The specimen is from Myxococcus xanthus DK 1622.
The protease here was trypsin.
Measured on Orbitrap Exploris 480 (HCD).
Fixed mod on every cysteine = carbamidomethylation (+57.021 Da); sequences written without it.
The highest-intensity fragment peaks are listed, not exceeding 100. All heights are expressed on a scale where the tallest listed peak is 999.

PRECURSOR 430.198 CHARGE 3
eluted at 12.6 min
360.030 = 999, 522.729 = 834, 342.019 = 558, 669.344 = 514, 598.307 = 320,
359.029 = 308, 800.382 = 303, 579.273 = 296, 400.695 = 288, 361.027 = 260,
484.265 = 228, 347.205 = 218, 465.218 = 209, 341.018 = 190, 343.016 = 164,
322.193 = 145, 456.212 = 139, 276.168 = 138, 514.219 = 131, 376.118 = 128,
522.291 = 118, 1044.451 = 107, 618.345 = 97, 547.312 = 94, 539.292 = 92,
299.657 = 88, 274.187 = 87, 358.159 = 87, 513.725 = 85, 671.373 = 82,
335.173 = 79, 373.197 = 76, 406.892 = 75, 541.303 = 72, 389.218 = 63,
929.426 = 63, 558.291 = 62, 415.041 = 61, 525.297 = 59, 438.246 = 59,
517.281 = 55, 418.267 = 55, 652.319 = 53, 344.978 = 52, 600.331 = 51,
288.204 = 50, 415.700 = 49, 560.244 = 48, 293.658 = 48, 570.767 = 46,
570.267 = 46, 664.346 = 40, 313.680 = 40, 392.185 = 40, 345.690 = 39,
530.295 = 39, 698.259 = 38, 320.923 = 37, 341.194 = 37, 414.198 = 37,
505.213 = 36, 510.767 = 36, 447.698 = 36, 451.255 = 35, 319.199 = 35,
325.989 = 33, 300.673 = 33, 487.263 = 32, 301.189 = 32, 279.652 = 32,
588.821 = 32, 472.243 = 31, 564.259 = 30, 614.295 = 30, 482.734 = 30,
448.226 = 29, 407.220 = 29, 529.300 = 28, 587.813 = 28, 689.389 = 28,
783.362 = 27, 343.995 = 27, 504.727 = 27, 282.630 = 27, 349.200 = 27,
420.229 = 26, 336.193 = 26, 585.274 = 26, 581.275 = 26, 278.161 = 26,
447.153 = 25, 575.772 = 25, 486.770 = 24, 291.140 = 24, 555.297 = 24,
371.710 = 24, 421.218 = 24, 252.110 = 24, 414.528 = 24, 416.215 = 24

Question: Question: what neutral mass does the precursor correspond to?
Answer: Computed: 1287.572 Da. Method: (m/z − 1.00728) × 3.

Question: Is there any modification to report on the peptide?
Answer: No, none.

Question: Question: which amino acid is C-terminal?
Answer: Arginine, R.

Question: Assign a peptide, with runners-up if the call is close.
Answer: MIDEMANHATR
Probability correct: 99%
Next best: none in contention

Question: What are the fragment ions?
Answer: 252.110 = internal-NH, 276.168 = y(2)+, 291.140 = y(5)-NH3++, 299.657 = y(5)++, 335.173 = y(6)++, 347.205 = y(3)+, 358.159 = internal-IDE, 376.118 = internal-DEM, 392.185 = y(7)-NH3++, 400.695 = y(7)++, 447.153 = internal-DEMA, 456.212 = y(8)-H2O++, 465.218 = y(8)++, 484.265 = y(4)+, 513.725 = y(9)-H2O++, 514.219 = y(9)-NH3++, 522.729 = y(9)++, 570.267 = y(10)-H2O++, 570.767 = y(10)-NH3++, 579.273 = y(10)++, 581.275 = y(5)-NH3+, 598.307 = y(5)+, 652.319 = y(6)-NH3+, 669.344 = y(6)+, 783.362 = y(7)-NH3+, 800.382 = y(7)+, 929.426 = y(8)+, 1044.451 = y(9)+

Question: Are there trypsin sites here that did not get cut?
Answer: The peptide contains none.

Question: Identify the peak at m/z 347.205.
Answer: Identity of m/z 347.205: y(3)+ - the last 3 residues (ATR), charge 1+.

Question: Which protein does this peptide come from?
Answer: SpoVR-like protein (MXAN_5828, Q1D058), residues 126 to 136.

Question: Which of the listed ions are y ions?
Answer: y2, y3, y4, y5, y6, y7, y8, y9 and y10.